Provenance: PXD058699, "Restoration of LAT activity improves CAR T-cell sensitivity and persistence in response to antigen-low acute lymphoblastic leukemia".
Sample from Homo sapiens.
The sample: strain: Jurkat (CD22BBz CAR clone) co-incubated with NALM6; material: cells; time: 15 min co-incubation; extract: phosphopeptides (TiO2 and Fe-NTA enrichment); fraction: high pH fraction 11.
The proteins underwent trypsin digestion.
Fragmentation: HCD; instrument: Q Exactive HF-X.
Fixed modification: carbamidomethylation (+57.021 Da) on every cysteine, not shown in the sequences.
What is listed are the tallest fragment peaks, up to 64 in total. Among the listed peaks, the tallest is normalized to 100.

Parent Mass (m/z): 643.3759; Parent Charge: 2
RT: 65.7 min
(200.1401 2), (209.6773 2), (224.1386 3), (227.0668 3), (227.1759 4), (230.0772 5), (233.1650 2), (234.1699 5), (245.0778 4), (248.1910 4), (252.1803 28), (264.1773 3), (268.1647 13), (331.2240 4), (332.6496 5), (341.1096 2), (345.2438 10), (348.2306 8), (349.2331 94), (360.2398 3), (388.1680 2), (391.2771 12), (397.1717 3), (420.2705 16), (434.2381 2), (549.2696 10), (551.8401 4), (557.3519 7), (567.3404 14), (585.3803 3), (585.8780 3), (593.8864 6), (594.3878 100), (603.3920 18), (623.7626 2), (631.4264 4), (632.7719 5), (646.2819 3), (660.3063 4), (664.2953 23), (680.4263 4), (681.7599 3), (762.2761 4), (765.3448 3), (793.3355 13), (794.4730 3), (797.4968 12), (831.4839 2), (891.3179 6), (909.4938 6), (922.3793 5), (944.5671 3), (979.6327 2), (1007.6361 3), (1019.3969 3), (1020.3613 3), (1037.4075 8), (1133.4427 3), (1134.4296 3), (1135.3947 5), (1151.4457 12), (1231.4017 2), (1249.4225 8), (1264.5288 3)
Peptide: LLLER(+6.02)PS(+79.97)PIR(+6.02) [high, 85%]; alternatively something else [very low, 15%]
Modifications: a heavy SILAC label on R5, phosphorylation on S7 and a heavy SILAC label on R10 | Calculated mass: 1284.7358 Da | Cleavages seen: 3 of 9 | Protein's organism: Homo sapiens | Stretches of unproven order: L3-R5, P6-S7, P8-R10
Peak identities: 594.3878 -> prec-H3PO4 2+, 797.4968 -> b7-H3PO4, 391.2771 -> y3, 557.3519 -> y5-H3PO4, 631.4264 -> b5, 227.1759 -> b2, 1007.6361 -> b9-H3PO4, 360.2398 -> y6-H3PO4 2+